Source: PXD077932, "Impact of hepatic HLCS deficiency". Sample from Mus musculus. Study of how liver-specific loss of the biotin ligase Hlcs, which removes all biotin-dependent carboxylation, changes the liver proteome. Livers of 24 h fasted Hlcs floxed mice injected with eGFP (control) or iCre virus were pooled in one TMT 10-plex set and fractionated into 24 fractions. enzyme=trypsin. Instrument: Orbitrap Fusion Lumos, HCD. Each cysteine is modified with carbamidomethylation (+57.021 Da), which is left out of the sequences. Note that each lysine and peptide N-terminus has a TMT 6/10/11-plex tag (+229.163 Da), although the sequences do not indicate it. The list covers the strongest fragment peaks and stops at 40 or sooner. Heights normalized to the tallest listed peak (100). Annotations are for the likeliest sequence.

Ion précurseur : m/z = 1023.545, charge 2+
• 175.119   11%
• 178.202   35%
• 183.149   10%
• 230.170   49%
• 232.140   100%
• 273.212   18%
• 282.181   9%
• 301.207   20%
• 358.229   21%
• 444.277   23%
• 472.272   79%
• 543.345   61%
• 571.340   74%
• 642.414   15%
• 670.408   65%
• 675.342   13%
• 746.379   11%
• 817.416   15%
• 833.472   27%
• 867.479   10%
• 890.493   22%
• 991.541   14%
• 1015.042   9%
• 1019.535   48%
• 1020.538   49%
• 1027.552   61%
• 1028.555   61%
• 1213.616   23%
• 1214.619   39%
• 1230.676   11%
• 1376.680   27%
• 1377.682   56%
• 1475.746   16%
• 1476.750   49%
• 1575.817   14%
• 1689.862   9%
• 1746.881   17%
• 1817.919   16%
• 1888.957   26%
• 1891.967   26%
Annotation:
- y1 +R, 175.119
- y2 +G, 232.140
- y7, 675.342
- y8 +A, 746.379
- y9 +A, 817.416
- y11 +PI, 1027.552
- y13 +GE, 1213.616
- y14 +Y, 1376.680
- y15 +V, 1475.746
- b1 +A, 301.207
- b2 +G, 358.229
- b3 +N, 472.272
- b4 +V, 571.340
- b5 +V, 670.408
- b6 +Y, 833.472
- b7 +G, 890.493
- b8 +E, 1019.535
- a1, 273.212
- a3, 444.277
- a4, 543.345
- a5, 642.414
- a8, 991.541
- internal PIA, 282.181
- tag ion, 230.170
- b8 M+1, 1020.538
- y11 M+1, 1028.555
Peptide: AGNVVYGEPIAAGLGTDGR (confidence 99%)
Modifications: only the fixed ones
Elemental formula: C86[13C]4H145N24[15N]O29
Intensity explained: 74%
Bonds covered: 13 of 18
Protein: Dihydropyrimidinase (Dpys, Q9EQF5)
Protein positions: 264-282
Species: Mus musculus
Neutral mass: 2045.075 Da
Residues whose order the peaks leave open: P9-I10, G13-D17